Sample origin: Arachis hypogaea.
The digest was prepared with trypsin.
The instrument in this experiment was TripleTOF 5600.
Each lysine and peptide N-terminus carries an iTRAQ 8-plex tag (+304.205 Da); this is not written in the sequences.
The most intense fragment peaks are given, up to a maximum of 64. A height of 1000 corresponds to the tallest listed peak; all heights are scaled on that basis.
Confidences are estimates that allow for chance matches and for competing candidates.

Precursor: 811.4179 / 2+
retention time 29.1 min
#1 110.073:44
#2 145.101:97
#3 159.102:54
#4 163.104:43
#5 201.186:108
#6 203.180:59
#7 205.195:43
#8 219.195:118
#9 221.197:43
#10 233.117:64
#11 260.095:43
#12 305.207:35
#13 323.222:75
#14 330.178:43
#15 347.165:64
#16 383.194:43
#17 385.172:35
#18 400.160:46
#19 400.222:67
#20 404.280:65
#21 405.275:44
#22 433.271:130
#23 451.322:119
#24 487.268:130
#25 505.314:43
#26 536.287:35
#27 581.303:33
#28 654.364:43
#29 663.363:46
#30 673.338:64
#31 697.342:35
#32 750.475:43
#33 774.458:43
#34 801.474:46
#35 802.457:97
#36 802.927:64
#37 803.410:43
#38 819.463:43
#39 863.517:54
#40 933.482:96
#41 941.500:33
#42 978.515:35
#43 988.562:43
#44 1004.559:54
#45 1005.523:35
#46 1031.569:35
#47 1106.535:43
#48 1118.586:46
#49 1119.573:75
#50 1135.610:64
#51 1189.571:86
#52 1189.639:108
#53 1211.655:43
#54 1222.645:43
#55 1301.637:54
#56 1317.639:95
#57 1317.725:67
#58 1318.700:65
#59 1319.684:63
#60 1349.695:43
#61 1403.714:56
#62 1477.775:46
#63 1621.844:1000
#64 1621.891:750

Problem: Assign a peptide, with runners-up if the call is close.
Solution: QANALFWSPAGR
Conf.: 99%

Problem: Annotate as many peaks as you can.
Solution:
| m/z | ion |
|---|---|
| 400.22 | y4 |
| 487.27 | y5 |
| 673.34 | y6 |
| 933.48 | y8 |
| 1118.59 | y10 |
| 433.27 | b1 |
| 802.46 | b5 |
| 1135.61 | b7 |
| 1222.65 | b8 |
| 1319.68 | b9 |
| 383.19 | y4-NH3 |
| 405.28 | a1 |
| 802.93 | prec-NH3^2 |

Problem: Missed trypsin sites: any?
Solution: No missed sites.

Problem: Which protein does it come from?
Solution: Eukaryotic translation initiation factor 3 subunit B (Ahy_B10g104643, A0A444X619), residues 515 to 526; number of other genes with the same peptide: 1.